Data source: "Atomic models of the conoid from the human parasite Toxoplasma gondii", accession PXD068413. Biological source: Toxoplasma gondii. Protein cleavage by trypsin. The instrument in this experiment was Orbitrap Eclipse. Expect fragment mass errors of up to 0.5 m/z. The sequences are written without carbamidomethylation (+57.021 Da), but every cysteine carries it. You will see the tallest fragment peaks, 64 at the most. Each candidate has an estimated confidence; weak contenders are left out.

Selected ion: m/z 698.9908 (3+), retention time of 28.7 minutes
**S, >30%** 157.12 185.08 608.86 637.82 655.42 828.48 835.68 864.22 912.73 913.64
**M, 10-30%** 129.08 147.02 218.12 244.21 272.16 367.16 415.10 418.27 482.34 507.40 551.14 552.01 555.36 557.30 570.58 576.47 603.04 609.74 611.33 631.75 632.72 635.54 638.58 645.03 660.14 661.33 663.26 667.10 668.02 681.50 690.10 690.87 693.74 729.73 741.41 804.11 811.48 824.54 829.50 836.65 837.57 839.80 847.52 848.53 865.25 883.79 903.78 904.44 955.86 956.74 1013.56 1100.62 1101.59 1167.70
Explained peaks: 147.02 y1, 218.12 y2, 418.27 y4, 555.36 y5, 741.41 y7, 828.48 y8, 1013.56 y10, 507.40 y10²⁺, 1100.62 y11, 551.14 y11²⁺, 729.73 y14²⁺, 835.68 y16²⁺, 864.22 y17²⁺, 576.47 y17³⁺, 912.73 y18²⁺, 608.86 y18³⁺, 955.86 y19²⁺, 637.82 y19³⁺, 185.08 b2, 272.16 b3, 839.80 b17²⁺, 129.08 y1-H2O, 811.48 y8-NH3, 157.12 a2, 244.21 a3, 829.50 y8 13C, 1101.59 y11 13C
Interpretation: ALSPGPDDELSGQSGEHAEAK, probability 0.99
PTMs: none | Monoisotopic mass: 2093.9502 Da | Precursor mass error: +0.2 ppm | Taxon: Toxoplasma gondii | Neutral mass: 2093.951 Da | Order not shown by the fragments: A1-L2, P6-D7, D8-L10, G12-Q13, G15-E16, A18-E19